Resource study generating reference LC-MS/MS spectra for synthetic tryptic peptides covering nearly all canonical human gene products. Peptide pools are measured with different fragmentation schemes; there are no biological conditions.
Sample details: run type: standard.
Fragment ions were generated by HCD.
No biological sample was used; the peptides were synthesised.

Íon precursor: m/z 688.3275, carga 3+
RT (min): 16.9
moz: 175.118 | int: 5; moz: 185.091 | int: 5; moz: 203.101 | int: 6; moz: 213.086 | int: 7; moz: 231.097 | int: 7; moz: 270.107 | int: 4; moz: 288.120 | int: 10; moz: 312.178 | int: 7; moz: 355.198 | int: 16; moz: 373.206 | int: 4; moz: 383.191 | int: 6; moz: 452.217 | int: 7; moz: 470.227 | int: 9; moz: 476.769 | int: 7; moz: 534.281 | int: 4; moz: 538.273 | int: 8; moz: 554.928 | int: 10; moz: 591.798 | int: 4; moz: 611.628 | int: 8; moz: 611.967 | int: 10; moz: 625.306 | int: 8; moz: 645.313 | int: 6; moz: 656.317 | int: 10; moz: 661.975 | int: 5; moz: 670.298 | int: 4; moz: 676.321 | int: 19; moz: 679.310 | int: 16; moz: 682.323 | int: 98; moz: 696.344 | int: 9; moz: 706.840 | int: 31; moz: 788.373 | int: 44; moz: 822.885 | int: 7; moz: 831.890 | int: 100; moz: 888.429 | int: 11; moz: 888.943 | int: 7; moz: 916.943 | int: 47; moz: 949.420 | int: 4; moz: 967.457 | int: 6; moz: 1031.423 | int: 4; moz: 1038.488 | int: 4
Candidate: ETGLSYTEDDKKASPEHR
Assignment confidence: 0.99
Mods: none; Neutral mass: 2061.961 Da; Residues the ladder does not order: P15-E16
Marked peaks: 175.118: y1 | 185.091: internal-SP | 203.101: a2 | 213.086: b2-H2O | 231.097: b2 | 270.107: b3-H2O | 288.120: b3 | 312.178: y2 | 383.191: b4-H2O | 470.227: b5-H2O | 476.769: y8(2+) | 534.281: y9(2+) | 538.273: y4 | 591.798: y10(2+) | 611.628: y16(3+) | 611.967: y16(3+) isotope | 625.306: y5 | 645.313: y17(3+) | 656.317: y11(2+) | 679.310: y6-NH3 | 682.323: precursor-H2O(3+) | 696.344: y6 | 706.840: y12(2+) | 788.373: y13(2+) | 822.885: y14-H2O(2+) | 831.890: y14(2+) | 888.429: y15(2+) | 916.943: y16(2+) | 967.457: y17(2+)